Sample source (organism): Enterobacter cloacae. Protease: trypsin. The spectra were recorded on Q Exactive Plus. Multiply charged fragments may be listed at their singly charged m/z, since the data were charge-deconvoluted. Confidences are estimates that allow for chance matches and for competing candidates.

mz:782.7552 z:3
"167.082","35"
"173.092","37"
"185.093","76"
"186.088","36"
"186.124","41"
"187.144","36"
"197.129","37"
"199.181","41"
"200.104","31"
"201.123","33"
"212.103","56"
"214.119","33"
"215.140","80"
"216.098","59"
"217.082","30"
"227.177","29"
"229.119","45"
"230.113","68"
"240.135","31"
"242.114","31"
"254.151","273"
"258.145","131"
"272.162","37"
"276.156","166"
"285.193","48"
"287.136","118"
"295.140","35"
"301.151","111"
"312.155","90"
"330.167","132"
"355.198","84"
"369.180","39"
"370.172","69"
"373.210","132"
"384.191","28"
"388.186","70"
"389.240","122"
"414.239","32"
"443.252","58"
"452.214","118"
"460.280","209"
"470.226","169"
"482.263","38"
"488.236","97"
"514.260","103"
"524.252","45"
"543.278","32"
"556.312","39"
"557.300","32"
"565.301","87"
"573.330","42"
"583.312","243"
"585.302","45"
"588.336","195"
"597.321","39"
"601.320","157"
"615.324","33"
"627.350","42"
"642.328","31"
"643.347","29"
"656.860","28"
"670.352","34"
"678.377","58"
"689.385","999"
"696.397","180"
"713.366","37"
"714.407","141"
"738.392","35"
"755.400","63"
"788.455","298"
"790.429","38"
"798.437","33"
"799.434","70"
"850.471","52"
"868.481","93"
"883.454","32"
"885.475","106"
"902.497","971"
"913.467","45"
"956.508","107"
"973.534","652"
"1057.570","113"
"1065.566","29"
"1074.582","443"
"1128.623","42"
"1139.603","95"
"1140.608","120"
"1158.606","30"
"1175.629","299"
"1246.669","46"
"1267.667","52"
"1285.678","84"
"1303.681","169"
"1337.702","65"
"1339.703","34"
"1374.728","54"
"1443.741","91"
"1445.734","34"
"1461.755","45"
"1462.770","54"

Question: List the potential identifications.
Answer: GTLTDLLK[Carbamyl]SAGATTANVTQAIEK 0.90

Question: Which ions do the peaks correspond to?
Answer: {"173.092": "AT internal", "186.088": "AN internal", "186.124": "NV-28 internal", "187.144": "TL-28 internal", "197.129": "TL-18 internal", "199.181": "LL-28 internal", "200.104": "QA internal", "201.123": "VT internal", "212.103": "TQ-18 internal", "214.119": "NV internal", "215.140": "TL internal", "216.098": "SAG internal", "217.082": "TD internal", "227.177": "LL internal", "229.119": "DL internal", "230.113": "TQ internal", "254.151": "b3-18", "258.145": "y2-18", "272.162": "b3", "276.156": "y2", "285.193": "LK[Carbamyl] internal", "287.136": "TAN internal", "301.151": "TQA internal", "312.155": "LTD-18 internal", "330.167": "LTD internal", "355.198": "b4-18", "373.210": "b4", "388.186": "TTAN internal", "389.240": "y3", "414.239": "TQAI internal", "443.252": "b8^2+", "460.280": "y4", "470.226": "b5-18", "488.236": "b5", "573.330": "a6", "583.312": "b6-18", "588.336": "y5", "601.320": "b6", "615.324": "y12-17^2+", "643.347": "y13-18^2+", "689.385": "y6", "696.397": "b7-18", "714.407": "b7", "788.455": "y7", "868.481": "b8-17", "885.475": "y8-17", "902.497": "y8", "956.508": "y9-17", "973.534": "y9", "1074.582": "y10", "1158.606": "y11-17", "1175.629": "y11", "1246.669": "y12", "1285.678": "y13-18", "1303.681": "y13", "1374.728": "y14", "1443.741": "y15-18", "1461.755": "y15", "1462.770": "y15 13C"}

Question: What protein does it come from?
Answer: Chaperone protein ClpB (clpB, A0A7H8UE04), residues 120 to 142.